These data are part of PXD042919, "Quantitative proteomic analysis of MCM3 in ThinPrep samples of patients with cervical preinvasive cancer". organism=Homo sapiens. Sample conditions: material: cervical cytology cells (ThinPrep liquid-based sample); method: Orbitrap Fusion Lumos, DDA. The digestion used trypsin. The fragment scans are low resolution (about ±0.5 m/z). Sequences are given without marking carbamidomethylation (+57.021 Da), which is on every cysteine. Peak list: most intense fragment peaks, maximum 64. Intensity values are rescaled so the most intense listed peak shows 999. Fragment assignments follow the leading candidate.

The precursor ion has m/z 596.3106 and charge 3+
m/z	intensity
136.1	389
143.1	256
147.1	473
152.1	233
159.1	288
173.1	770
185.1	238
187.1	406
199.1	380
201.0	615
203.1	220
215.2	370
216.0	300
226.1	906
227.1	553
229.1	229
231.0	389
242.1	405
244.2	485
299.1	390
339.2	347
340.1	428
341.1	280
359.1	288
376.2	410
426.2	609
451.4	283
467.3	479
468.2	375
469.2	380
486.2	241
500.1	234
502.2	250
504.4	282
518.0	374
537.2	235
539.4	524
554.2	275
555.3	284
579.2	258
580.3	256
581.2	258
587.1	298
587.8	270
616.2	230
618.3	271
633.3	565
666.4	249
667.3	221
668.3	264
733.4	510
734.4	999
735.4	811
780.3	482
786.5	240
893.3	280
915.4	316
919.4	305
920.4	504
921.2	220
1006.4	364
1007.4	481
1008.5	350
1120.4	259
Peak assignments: {"y1": 147.1, "y3": 376.2, "y5": 633.3, "y6": 734.4, "y8": 920.4, "y9": 1007.4, "y10": 1120.4, "b2": 201.0, "b4": 426.2, "b5": 539.4, "y3-NH3": 359.1, "y4-H2O": 486.2, "a2": 173.1, "y9^2 or y4": 504.4, "y8 13C": 921.2, "y9 13C": 1008.5}
Suggested sequence: ISPQIQLSGQ(deam)TEQTQK
Match probability: 75%
Close rivals: ISPQIQ(deam)LSGQTEQTQK (20%)
Protein match: Cornulin (CRNN, Q9UBG3)
Protein positions: 179-194
Measured neutral mass: 1785.910 Da